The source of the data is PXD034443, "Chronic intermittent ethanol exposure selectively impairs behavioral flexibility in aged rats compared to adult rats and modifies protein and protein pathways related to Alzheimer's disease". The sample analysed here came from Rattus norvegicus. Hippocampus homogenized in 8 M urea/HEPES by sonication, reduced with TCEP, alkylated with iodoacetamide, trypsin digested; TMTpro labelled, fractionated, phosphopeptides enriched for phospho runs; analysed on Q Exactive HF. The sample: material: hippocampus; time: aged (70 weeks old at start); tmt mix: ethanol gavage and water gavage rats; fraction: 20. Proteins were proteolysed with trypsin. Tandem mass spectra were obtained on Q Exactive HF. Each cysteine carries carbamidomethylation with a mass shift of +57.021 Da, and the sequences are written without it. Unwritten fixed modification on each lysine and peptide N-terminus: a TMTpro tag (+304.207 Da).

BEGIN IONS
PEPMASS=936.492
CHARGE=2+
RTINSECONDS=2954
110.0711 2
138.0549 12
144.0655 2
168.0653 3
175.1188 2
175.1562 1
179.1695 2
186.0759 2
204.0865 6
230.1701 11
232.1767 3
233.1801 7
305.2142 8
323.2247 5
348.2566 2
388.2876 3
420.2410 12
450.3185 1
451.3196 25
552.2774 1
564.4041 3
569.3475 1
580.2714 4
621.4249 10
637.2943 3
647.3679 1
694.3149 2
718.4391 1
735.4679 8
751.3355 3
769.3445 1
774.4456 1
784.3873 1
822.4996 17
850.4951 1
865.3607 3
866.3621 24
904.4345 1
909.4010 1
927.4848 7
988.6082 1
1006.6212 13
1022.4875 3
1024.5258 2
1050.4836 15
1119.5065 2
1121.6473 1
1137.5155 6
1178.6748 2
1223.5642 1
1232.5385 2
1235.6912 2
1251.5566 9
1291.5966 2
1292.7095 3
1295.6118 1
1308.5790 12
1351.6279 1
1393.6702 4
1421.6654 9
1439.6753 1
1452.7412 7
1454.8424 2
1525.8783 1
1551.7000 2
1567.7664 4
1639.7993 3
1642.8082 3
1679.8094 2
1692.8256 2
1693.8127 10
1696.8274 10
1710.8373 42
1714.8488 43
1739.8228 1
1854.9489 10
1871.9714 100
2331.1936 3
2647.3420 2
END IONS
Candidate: DCGGGDALSNGIK (near certain)
Mods: only the fixed ones | Molecular formula: C65[13C]14H132N18[15N]4O27S | Theoretical neutral mass: 1870.9704 Da | Matched intensity: 58% | Bond coverage: 11 of 12 | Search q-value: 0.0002 | From protein: Oxysterol-binding protein-related protein 1 (Osbpl1a, Q8K4M9) | Protein positions: 519-531 | Protein's organism: Rattus norvegicus | Order not fixed by the main ion series: A7-L8
Annotated peaks: {"451.32": "y1", "564.40": "y2", "621.42": "y3", "735.47": "y4", "822.50": "y5", "1006.62": "y7", "1121.65": "y8", "1178.67": "y9", "1235.69": "y10", "1292.71": "y11", "1452.74": "y12", "420.24": "b1", "580.27": "b2", "637.29": "b3", "694.31": "b4", "751.34": "b5", "866.36": "b6", "1050.48": "b8", "1137.52": "b9", "1251.56": "b10", "1308.58": "b11", "1421.67": "b12", "718.44": "y4-NH3", "988.61": "y7-H2O", "1119.51": "b9-H2O", "552.28": "a2", "1022.49": "a8", "1223.56": "a10", "1393.67": "a12", "927.48": "p-H2O^2+", "1871.97": "p", "305.21": "intact tag"}